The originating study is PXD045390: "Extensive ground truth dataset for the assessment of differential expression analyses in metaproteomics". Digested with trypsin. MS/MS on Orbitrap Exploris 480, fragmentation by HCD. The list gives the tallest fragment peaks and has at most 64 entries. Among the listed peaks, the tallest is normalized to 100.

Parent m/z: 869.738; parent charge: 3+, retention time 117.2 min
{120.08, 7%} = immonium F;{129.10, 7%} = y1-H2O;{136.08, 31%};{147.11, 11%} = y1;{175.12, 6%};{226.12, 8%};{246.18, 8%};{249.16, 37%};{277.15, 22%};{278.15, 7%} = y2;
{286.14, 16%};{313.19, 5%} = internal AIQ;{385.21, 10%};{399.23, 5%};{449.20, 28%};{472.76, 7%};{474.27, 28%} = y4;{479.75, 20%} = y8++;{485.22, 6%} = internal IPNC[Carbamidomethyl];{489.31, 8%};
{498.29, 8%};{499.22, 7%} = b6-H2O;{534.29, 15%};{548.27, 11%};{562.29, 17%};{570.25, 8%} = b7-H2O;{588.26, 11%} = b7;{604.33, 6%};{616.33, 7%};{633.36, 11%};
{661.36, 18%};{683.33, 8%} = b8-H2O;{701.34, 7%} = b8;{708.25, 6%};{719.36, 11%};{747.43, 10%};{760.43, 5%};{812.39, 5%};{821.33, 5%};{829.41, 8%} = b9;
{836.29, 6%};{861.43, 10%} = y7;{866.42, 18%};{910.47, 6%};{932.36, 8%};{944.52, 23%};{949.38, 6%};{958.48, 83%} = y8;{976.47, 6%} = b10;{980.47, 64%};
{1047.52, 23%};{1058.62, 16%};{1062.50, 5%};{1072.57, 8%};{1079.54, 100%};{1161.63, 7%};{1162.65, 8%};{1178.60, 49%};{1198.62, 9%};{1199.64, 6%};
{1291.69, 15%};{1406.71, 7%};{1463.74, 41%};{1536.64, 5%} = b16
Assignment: SGDGSIAIQFGGC[Carbamidomethyl]DGNIPNC[Carbamidomethyl]LPVMK
ID confidence: 0.90
Modified residues: carbamidomethylation on C13 and carbamidomethylation on C20
Formula: C109H175N31O37S3
Backbone bonds with an ion: 10 of 24
Protein match: Conserved hypothetical exported protein (pRL70182, Q1M9L4)
Protein's organism: Rhizobium johnstonii
Order not fixed by the main ion series: S1-A7, G11-N16, N19-L21, P22-V23
Probable co-eluting peptide: YLGDLVVNFDDSGVVK, charge 2, m/z 870.45; its peaks: y2 (246.18), b2 (277.15), b4 (449.20), y5 (489.31), b5 (562.29), y6 (604.33), b6 (661.36), y7 (719.36), b7 (760.43), y8 (866.42), y9 (980.47), y10 (1079.54), y11 (1178.60), y12 (1291.69), y13 (1406.71), y14 (1463.74)